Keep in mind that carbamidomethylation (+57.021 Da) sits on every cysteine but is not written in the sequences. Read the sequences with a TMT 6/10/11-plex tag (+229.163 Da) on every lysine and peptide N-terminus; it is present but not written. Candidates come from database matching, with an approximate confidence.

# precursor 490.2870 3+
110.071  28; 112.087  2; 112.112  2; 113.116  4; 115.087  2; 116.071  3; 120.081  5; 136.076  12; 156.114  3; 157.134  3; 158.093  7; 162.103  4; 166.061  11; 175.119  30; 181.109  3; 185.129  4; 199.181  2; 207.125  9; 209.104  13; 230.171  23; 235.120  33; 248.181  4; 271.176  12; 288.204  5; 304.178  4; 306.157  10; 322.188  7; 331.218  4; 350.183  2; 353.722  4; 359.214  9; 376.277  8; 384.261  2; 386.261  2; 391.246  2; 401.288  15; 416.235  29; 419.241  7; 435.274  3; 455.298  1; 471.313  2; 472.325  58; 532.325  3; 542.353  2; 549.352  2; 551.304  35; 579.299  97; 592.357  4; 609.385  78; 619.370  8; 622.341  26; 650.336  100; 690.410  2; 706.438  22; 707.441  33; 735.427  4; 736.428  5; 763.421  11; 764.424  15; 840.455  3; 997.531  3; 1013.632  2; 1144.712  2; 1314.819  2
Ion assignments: y1 +R at 175.12, y2 +L at 288.20, y3 +I at 401.29, y4 +A at 472.33, y5 +H at 609.39, y6 +P at 706.44, y6(2+) at 353.72, b1 +E at 359.21, b2 +G at 416.24, b3 +Y at 579.30, b4 +A at 650.34, b5 +L at 763.42, b7 +PH at 997.53, y1-NH3 at 158.09, y2-NH3 at 271.18, y3-NH3 at 384.26, y4-NH3 at 455.30, y5-NH3 at 592.36, a1 at 331.22, a3 at 551.30, a4 at 622.34, a5 at 735.43, internal-AL-CO at 157.13, internal-HA-CO at 181.11, internal-AL at 185.13, internal-PH-CO at 207.13, internal-HA at 209.10, internal-PH at 235.12, internal-PHA at 306.16, internal-HAI at 322.19, internal-ALPH at 419.24, internal-HAIL at 435.27, internal-PHAIL at 532.33, imm(H) at 110.07, imm(R-NH3) at 112.09, imm(Y) at 136.08, tag ion at 230.17
Sequence: EGYALPHAILR
Confidence: confident
Modifications: only the fixed ones; Formula: C65[13C]4H110N17[15N]O17; Precursor mass error: -0.6 ppm; Matched intensity: 84%; Backbone bonds with an ion: 10 of 10; Specificity: one end was not made by the enzyme; Residues whose order the peaks leave open: none

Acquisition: Material from Homo sapiens was analysed. The sample: strain: iPSC line with NKX2-1 GFP and SFTPC tdTomato reporters; material: iPSC-derived alveolar epithelial type 2 cells; genotype: doxycycline-inducible KRAS G12D in AAVS1; extract: whole proteome; tmt mix: doxycycline vs vehicle. Proteolytic enzyme: trypsin. The spectra were recorded on Q Exactive HF-X. The peak lists were processed by MaxQuant, which moves fragments of known charge to their 1+ m/z.